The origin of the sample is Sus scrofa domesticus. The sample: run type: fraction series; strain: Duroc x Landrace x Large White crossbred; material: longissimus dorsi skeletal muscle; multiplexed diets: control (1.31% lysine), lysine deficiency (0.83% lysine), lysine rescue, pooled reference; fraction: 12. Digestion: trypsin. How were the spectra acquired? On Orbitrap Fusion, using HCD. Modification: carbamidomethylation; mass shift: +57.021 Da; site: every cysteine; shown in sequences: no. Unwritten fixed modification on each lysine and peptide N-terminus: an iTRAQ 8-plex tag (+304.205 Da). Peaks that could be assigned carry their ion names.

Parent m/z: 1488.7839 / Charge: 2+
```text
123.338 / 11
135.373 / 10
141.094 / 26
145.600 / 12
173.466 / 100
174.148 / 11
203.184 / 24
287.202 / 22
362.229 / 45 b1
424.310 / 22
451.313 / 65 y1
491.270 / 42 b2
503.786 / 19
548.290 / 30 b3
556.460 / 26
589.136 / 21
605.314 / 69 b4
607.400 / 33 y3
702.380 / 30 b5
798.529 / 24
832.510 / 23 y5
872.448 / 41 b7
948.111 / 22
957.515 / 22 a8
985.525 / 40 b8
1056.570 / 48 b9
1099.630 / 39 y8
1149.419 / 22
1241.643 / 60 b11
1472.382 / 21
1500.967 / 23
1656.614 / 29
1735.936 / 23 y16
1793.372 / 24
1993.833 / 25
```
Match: GEGGPP(ox)GIAGQP(ox)GGTGPPGPP(ox)GPQGVK [speculative, 30%]; or GEGGPP(ox)GIAGQPGGTGPP(ox)GPP(ox)GPQGVK [speculative, 30%]
Localization is not certain.